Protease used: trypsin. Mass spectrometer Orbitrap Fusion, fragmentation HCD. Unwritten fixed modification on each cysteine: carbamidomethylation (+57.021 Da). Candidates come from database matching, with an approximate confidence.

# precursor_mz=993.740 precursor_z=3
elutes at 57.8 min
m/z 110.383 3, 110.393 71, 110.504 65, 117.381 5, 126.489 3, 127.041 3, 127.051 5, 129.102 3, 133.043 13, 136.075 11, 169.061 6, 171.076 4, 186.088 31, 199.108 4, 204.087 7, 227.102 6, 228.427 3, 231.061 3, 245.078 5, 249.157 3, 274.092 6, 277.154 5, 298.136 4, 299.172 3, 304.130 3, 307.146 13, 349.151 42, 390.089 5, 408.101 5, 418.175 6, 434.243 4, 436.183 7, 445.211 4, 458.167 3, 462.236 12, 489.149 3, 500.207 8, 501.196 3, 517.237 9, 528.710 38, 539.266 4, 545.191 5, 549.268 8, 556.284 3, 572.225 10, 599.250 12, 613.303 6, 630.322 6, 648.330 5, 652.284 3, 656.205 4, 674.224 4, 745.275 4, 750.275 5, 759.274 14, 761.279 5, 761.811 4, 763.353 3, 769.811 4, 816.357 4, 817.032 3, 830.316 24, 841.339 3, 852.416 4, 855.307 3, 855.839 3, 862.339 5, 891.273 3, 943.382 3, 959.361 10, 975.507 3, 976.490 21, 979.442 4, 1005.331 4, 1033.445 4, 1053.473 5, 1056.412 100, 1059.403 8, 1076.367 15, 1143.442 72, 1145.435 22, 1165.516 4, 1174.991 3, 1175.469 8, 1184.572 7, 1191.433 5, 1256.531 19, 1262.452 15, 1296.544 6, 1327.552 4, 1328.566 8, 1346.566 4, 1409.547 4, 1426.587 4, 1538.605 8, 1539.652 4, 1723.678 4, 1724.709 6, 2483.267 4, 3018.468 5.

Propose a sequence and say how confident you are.
GQYLSVDSEAEDDENALSPEACYECK - very high

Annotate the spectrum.
129.102: y1-H2O | 133.043: immonium C(cam) | 136.075: immonium Y | 169.061: b2-NH3 | 186.088: b2 | 199.108: internal-PE-CO | 227.102: internal-PE | 231.061: internal-DD | 245.078: internal-ED | 249.157: internal-YL-CO | 277.154: internal-YL | 299.172: internal-NAL | 307.146: y2 | 349.151: b3 | 418.175: y3-H2O | 434.243: a4 | 436.183: y3 | 445.211: b4-NH3 | 458.167: internal-PEAC | 462.236: b4 | 489.149: internal-EDDE | 528.710: y8^2+ | 549.268: b5 | 572.225: y9^2+ | 599.250: y4 | 630.322: b6-H2O | 648.330: b6 | 750.275: internal-PEACYE | 759.274: y5 | 763.353: b7 | 830.316: y6 | 959.361: y7 | 979.442: b9 | 1033.445: b10-NH3 | 1056.412: y8 | 1143.442: y9 | 1256.531: y10 | 1327.552: y11 | 1409.547: b13 | 1538.605: b14 | 1723.678: b16

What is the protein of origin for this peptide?
Fibrillin-2 (Fbn2, F1M5Q4), residues 2735 to 2760.